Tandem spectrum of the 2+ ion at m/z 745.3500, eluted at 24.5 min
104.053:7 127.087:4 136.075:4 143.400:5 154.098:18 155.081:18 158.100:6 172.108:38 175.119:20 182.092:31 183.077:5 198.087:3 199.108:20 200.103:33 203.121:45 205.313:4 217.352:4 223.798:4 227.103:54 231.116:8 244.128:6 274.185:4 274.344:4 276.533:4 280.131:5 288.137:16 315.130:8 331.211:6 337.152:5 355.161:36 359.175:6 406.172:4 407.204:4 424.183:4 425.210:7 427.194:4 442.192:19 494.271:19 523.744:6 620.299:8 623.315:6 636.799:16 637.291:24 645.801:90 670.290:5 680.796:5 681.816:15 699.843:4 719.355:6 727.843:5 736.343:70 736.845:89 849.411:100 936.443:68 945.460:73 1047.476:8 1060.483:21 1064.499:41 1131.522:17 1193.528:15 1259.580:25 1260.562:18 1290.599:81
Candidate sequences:
1) QAPEQSPEEYGVR	99%
Molecular formula: C63H96N18O24
Calculated mass: 1488.6845 Da
Precursor mass error: +0.6 ppm
Intensity explained: 70%
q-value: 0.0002
Precursor neutral mass: 1488.685 Da
Stretches of unproven order: Q1-A2, P7-E8
Ion assignments:
Y immonium	136.075
a2	172.108
y1	175.119
b2-H2O	182.092
b2-NH3	183.077
int(PE-CO)	199.108
b2	200.103
int(PE)	227.103
y2	274.185
b3-NH3	280.131
y3	331.211
int(PEQ-H2O)	337.152
int(PEQ)	355.161
y7++	425.210
int(PEQS)	442.192
y4	494.271
y9-H2O++	523.744
y5	623.315
y11-H2O++	636.799
y11-NH3++	637.291
y11++	645.801
parent-H2O++	736.343
parent-NH3++	736.845
y7	849.411
y8	936.443
y9-NH3	1047.476
y9	1064.499
y10	1193.528
y11	1290.599

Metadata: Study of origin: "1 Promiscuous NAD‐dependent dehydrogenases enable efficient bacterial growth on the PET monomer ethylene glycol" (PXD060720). The origin of the sample is Paracoccus denitrificans SD1. Sample details: material: cells. Proteins were proteolysed with trypsin. Spectra from Orbitrap Exploris 480, fragmentation method HCD.